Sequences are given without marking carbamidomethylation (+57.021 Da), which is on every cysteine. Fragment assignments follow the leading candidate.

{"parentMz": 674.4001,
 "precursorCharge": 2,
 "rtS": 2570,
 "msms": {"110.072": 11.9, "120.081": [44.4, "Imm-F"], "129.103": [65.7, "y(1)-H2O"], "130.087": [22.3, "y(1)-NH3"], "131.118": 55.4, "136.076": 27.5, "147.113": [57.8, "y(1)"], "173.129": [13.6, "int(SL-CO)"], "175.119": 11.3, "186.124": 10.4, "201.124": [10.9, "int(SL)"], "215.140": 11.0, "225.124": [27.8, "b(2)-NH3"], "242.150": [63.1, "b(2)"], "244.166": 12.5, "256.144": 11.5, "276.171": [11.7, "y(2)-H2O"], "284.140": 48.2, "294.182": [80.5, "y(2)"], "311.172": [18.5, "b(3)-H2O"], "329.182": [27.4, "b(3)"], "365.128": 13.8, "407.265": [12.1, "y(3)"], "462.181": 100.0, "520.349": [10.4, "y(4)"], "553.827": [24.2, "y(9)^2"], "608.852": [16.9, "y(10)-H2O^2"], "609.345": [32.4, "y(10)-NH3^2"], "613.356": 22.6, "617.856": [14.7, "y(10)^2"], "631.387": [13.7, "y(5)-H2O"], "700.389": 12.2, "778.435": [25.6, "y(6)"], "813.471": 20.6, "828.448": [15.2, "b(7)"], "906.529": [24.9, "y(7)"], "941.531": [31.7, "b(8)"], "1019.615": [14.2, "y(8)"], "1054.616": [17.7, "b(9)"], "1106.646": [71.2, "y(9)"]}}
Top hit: LQSLKEELIFK
Match probability: 99%
Other contenders: nothing close
Modifications: none
Molecular formula: C63H106N14O18
Monoisotopic mass: 1346.7810 Da
Precursor error: +3.5 ppm
Intensity explained: 68%
Bond coverage: 9 of 10
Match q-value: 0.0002
Residues the ladder does not order: none

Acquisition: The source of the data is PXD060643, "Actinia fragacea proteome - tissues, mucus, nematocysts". The biological source of the sample is Actinia fragacea. Sample details: extract: SDT buffer protein extract, trypsin digest. The digesting enzyme was trypsin. Instrument: Q Exactive HF (fragmentation by HCD).